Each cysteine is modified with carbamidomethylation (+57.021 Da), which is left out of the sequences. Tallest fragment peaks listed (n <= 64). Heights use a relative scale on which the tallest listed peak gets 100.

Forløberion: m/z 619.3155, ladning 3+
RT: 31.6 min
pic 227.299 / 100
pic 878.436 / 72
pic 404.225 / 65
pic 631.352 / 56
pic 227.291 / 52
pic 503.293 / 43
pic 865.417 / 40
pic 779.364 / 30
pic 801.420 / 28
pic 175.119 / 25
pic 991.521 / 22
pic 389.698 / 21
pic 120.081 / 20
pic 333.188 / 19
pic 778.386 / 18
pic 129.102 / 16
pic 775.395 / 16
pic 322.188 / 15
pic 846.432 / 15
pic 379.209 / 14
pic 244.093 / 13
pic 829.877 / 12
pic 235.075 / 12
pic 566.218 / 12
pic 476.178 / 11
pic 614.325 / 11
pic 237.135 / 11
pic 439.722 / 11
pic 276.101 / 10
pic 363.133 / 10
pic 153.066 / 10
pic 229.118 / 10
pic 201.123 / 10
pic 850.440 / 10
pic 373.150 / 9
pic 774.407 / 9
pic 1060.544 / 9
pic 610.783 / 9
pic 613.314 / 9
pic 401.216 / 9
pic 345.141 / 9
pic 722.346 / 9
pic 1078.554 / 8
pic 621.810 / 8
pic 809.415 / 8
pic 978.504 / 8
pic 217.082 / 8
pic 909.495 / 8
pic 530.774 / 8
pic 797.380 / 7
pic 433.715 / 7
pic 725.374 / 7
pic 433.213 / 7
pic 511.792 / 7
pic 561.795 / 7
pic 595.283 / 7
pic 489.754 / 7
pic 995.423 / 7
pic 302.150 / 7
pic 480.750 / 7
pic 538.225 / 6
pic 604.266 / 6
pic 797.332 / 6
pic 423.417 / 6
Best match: LQHVEDGVLSM[Oxidation]QVASAR
Confidence: near certain
Runners-up: none
Modified residues: oxidation on M11; Elemental formula: C77H130N24O27S; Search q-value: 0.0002; Protein: Cytoskeleton-associated protein 4 (CKAP4, Q07065); Position in protein: 413-429; Species: Homo sapiens; Measured neutral mass: 1854.925 Da; Stretches of unproven order: L1-H3, V4-D6, S15-A16
Fragment annotation:
y1	175.119
int. LS	201.123
int. VE	229.118
int. SM[Oxidation]	235.075
int. HV	237.135
int. M[Oxidation]Q	276.101
y3	333.188
int. SM[Oxidation]Q	363.133
b3	379.209
y7²⁺	389.698
y8-CH4SO²⁺	401.216
y4	404.225
y8²⁺	433.213
y8²⁺ isotope	433.715
b8²⁺	439.722
y9-H2O²⁺	480.750
y9²⁺	489.754
y5	503.293
b10-H2O²⁺	530.774
p-H2O³⁺	613.314
y6-NH3	614.325
y6	631.352
b6	722.346
y7	778.386
b7	779.364
b15-NH3²⁺	797.380
y8-CH4SO	801.420
a8	850.440
y8	865.417
b8	878.436
y9	978.504
b9	991.521
b10-H2O	1060.544
b10	1078.554

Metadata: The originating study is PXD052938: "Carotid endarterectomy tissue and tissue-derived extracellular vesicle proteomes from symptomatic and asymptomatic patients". The sample was prepared from Homo sapiens. Protein cleavage by trypsin. Fragment spectra were generated by HCD and measured on Orbitrap Exploris 480.